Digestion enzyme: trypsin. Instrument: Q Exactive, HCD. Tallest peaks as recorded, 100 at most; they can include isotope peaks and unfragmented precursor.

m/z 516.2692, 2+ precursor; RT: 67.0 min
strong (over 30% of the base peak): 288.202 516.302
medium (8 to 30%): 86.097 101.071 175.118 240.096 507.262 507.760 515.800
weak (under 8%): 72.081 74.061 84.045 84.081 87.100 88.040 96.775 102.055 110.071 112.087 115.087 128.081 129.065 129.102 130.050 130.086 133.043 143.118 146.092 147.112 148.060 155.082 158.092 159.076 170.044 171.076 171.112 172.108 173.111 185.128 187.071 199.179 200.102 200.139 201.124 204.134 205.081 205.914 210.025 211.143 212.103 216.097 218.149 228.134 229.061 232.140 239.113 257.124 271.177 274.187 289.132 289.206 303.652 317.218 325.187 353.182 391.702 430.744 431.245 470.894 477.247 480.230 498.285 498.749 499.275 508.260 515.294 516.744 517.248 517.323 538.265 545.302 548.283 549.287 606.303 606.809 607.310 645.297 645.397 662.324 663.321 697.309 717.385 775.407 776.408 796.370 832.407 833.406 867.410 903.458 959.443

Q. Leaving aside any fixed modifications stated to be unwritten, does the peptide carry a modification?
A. Yes. Present: carbamidomethylation on C6.

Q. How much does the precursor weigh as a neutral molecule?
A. It is 1030.524 Da, since (m/z − 1.00728) × 2 gives that value.

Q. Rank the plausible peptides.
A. QQLNAC[Carbamidomethyl]VAK
Conf.: 99%

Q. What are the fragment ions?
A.
imm(V)	72.081
imm(Q-NH3)	84.045
imm(K-NH3)	84.081
imm(L/I)	86.097
imm(L/I) isotope	87.100
a1	101.071
y1-H2O	129.102
y1-NH3	130.086
imm(C(cam))	133.043
internal VA-CO	143.118
y1	147.112
internal VA	171.112
y2-H2O	200.139
y2-NH3	201.124
y2	218.149
internal LN	228.134
b2-H2O	239.113
b2-NH3	240.096
b2	257.124
y3	317.218
b3-NH3	353.182
y4	477.247
prec-H2O²⁺	507.262
prec-H2O²⁺ isotope	507.760
prec-H2O²⁺ 2nd isotope	508.260
b5-NH3	538.265
y5	548.283
y5 isotope	549.287
y6-NH3	645.297
y6	662.324
y6 isotope	663.321
b6-H2O	697.309
y7	775.407
y7 isotope	776.408
b7-H2O	796.370
b8-H2O	867.410
y8	903.458

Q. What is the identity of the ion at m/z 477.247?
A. The ion observed at m/z 477.247 is y4. It represents the last 4 residues (CVAK), charge 1+.

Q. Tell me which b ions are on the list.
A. b2.

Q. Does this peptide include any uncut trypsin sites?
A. The peptide contains none.

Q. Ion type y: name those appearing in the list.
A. y1, y2, y3, y4, y5, y6, y7 and y8.